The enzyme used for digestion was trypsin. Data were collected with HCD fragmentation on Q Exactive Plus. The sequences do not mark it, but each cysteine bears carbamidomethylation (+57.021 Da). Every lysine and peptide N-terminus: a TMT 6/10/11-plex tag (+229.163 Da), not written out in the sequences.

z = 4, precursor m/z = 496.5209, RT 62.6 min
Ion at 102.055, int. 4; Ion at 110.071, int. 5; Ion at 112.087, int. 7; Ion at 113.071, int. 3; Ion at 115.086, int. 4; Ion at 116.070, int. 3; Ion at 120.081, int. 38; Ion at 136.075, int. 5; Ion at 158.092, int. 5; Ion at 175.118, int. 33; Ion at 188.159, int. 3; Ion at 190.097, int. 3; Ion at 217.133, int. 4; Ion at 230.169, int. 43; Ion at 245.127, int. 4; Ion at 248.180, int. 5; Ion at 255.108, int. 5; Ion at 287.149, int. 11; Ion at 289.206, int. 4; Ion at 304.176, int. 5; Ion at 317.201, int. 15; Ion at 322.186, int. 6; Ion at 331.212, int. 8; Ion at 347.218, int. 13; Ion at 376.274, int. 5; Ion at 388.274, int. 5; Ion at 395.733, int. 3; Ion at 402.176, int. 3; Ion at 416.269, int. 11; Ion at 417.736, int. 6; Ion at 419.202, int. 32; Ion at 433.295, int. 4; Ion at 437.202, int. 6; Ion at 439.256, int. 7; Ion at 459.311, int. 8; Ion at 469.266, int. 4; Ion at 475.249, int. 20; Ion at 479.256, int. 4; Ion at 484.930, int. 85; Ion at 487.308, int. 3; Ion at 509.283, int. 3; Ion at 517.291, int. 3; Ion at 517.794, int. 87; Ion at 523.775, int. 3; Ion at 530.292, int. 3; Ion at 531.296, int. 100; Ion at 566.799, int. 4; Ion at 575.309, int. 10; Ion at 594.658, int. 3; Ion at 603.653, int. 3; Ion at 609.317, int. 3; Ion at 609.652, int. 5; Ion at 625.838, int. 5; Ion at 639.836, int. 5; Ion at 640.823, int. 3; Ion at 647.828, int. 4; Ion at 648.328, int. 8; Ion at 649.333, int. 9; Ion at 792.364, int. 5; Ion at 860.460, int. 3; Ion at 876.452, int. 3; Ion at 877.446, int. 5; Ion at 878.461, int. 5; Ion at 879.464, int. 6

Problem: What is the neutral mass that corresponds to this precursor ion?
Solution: 1982.054 Da, from (m/z − 1.00728) × 4.

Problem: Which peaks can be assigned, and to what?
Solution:
175.118 → y1 +R
331.212 → y3++ +KE
395.733 → y4++ +E
469.266 → y5++ +F
517.794 → y6++ +P
575.309 → y7++ +D
484.930 → y9+++ +FR
317.201 → b1 +S
416.269 → b2 +V
531.296 → b3 +D
417.736 → b5++ +FR
475.249 → b6++ +D
523.775 → b7++ +P
603.653 → b11+++
158.092 → y1-NH3
509.283 → y6-NH3++
566.799 → y7-NH3++
289.206 → a1
388.274 → a2
217.133 → internal-PF-CO
245.127 → internal-PF
304.176 → internal-FR
419.202 → internal-DFR
459.311 → internal-EK-CO
487.308 → internal-EK
102.055 → immonium E
112.087 → immonium R-NH3
120.081 → immonium F
230.169 → whole tag

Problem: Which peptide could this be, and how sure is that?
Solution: {"SVDFRDPFEKER": "99%"}

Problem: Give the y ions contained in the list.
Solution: y1, y3, y4, y5, y6, y7 and y9.

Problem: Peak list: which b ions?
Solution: b1, b2, b3, b5, b6, b7 and b11.

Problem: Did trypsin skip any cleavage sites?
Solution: 2, on the C-terminal side of R5 and K10.